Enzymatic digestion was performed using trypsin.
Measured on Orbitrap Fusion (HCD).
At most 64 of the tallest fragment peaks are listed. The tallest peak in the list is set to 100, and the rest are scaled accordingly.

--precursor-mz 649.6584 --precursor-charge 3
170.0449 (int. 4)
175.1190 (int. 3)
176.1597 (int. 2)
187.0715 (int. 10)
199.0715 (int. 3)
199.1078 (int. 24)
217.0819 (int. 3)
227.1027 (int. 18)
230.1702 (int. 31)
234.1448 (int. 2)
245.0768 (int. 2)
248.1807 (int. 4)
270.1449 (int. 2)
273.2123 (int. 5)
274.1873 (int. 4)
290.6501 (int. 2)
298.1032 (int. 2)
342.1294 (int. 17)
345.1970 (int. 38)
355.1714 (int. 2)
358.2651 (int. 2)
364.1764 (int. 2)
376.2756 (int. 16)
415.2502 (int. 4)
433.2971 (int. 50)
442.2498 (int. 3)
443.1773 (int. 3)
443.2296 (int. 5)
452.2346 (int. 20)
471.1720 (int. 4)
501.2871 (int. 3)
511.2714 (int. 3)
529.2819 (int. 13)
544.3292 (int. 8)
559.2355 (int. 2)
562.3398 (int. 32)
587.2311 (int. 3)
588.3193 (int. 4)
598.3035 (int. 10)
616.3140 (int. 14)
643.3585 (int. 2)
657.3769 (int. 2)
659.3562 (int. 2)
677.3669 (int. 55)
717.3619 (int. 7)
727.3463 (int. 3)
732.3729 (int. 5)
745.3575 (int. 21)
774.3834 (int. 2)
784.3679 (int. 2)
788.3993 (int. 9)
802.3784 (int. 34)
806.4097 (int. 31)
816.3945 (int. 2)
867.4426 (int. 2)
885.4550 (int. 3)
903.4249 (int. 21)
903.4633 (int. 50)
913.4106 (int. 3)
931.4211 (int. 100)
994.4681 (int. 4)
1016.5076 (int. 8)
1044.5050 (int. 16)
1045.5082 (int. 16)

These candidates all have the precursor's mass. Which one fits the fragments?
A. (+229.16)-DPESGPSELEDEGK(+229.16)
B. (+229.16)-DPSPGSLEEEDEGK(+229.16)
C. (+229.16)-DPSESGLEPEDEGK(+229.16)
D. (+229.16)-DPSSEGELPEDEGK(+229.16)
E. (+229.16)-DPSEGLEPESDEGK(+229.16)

Best fit: D

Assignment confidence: confident
Assignments: 376.2756 [y1 +K(+229.16)], 433.2971 [y2 +G], 562.3398 [y3 +E], 677.3669 [y4 +D], 806.4097 [y5 +E], 903.4633 [y6 +P], 452.2346 [y6^2], 345.1970 [b1 +(+229.16)-D], 442.2498 [b2 +P], 529.2819 [b3 +S], 616.3140 [b4 +S], 745.3575 [b5 +E], 802.3784 [b6 +G], 931.4211 [b7 +E], 1044.5050 [b8 +L], 358.2651 [y1-18], 544.3292 [y3-18], 659.3562 [y4-18], 788.3993 [y5-18], 885.4550 [y6-18], 443.2296 [y6-18^2], 511.2714 [b3-18], 598.3035 [b4-18], 727.3463 [b5-18], 784.3679 [b6-18], 913.4106 [b7-18], 501.2871 [a3], 588.3193 [a4], 717.3619 [a5], 774.3834 [a6], 903.4249 [a7], 1016.5076 [a8], 187.0715 [internal EG], 199.0715 [internal SE-18], 199.1078 [internal PE-28], 217.0819 [internal SE], 227.1027 [internal PE], 245.0768 [internal ED], 342.1294 [internal PED], 471.1720 [internal PEDE], 587.2311 [internal PSSEGE], 230.1702 [whole tag], 1045.5082 [b8+i]